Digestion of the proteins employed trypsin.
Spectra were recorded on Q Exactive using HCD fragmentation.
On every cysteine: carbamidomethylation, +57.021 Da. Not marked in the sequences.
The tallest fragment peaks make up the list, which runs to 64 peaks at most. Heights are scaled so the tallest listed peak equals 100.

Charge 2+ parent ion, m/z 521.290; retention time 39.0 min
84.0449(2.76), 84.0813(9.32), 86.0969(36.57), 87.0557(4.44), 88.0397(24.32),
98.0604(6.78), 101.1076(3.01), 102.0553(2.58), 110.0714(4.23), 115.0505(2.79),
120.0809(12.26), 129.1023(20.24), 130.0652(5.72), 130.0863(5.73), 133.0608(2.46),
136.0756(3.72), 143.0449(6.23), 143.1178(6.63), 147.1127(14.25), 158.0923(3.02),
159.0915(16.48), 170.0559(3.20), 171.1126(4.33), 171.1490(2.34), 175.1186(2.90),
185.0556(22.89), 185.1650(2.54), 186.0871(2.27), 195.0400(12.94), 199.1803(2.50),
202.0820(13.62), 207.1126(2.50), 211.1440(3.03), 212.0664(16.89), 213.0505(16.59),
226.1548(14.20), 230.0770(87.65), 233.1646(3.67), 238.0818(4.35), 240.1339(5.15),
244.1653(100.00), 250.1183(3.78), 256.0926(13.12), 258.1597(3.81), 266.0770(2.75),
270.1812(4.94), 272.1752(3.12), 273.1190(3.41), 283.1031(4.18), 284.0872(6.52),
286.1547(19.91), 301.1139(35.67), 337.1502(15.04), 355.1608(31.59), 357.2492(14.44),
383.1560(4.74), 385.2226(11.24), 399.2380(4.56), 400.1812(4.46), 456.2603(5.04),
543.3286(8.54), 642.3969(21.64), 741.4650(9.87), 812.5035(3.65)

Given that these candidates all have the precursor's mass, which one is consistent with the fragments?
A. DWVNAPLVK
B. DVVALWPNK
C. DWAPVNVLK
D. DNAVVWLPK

The peptide is DNAVVWLPK (D). Matched b and y ions by option: 1 for A, 1 for B, 1 for C and 10 for D.

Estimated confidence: very high
Matched peaks: 84.08 (imm. K-NH3) | 86.10 (imm. L/I) | 87.06 (imm. N) | 88.04 (a1) | 101.11 (imm. K) | 129.10 (y1-H2O) | 130.09 (y1-NH3) | 143.12 (int(AV-CO)) | 147.11 (y1) | 158.09 (int(NA-CO)) | 159.09 (imm. W) | 171.11 (int(AV)) | 186.09 (int(NA)) | 202.08 (a2) | 211.14 (int(LP)) | 212.07 (b2-H2O) | 213.05 (b2-NH3) | 226.15 (y2-H2O) | 230.08 (b2) | 244.17 (y2) | 258.16 (int(VW-CO)) | 270.18 (int(AVV)) | 273.12 (a3) | 283.10 (b3-H2O) | 284.09 (b3-NH3) | 286.15 (int(VW)) | 301.11 (b3) | 357.25 (y3) | 383.16 (b4-NH3) | 385.22 (int(VVW)) | 399.24 (int(VWL)) | 400.18 (b4) | 456.26 (int(AVVW)) | 543.33 (y4) | 642.40 (y5) | 741.47 (y6) | 812.50 (y7)